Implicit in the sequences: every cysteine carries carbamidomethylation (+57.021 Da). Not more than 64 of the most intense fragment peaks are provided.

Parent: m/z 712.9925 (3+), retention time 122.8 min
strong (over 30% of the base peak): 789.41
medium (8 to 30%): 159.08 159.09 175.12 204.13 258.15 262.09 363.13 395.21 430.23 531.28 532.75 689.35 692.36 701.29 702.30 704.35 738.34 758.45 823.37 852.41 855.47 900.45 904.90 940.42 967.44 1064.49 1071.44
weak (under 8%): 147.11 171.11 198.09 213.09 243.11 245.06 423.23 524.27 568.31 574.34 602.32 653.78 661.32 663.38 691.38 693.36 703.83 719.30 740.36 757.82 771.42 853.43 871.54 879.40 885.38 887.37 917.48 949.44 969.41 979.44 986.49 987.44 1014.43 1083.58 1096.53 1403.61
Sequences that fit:
  SAVAYLEPHMETAEGESTSK | 0.90
Formula: C90H141N23O35S; Monoisotopic mass: 2135.9681 Da; Mass error: -5.8 ppm; Share of listed intensity explained: 16%; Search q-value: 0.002
What each peak is: 147.11 = y1, 159.08 = b2, 258.15 = b3, 653.78 = y12 2+, 702.30 = y13 2+, 757.82 = y14-H2O 2+, 823.37 = y15 2+, 904.90 = y16 2+, 940.42 = y17 2+, 1403.61 = y13

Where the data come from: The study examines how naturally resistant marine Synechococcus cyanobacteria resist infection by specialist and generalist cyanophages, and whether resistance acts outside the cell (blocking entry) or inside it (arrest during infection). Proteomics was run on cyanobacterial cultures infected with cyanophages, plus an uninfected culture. Conditions of this sample: organism: Synechococcus; treatment: cyanophage infection. The protease here was trypsin. The peptide ions were fragmented by HCD; the mass spectrometer was Q Exactive.